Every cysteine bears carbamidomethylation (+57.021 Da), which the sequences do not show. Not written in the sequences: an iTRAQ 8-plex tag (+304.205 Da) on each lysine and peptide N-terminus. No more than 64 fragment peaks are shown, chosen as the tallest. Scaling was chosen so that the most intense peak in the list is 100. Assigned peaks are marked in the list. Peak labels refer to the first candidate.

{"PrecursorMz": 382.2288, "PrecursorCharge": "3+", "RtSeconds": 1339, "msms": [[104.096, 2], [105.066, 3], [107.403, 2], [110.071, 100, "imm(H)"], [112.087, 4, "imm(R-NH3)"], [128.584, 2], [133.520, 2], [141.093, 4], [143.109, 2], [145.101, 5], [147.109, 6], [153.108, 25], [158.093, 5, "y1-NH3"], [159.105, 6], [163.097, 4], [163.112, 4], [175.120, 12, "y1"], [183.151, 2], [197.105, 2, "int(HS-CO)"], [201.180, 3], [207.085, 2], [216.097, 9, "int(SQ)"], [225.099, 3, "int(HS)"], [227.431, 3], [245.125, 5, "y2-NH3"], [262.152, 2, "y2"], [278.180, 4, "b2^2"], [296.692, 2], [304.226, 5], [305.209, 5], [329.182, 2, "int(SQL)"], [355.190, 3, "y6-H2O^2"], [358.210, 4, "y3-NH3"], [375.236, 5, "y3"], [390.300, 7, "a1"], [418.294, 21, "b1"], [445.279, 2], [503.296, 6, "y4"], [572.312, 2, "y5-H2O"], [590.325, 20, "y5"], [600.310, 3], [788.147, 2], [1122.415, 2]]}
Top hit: LHSQLSR
Probability: 99%
Alternatives: none in contention
Chemical formula: C42[13C]7H85N16[15N]O14
Monoisotopic mass: 1143.6667 Da
Error: -1.9 ppm
Intensity explained: 68%
Backbone bonds with an ion: 6 of 6
Residues the ladder does not order: none

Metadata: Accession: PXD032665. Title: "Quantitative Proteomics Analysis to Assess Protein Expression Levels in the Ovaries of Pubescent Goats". Sample from Capra hircus. Protein cleavage by trypsin. Spectra from Q Exactive HF.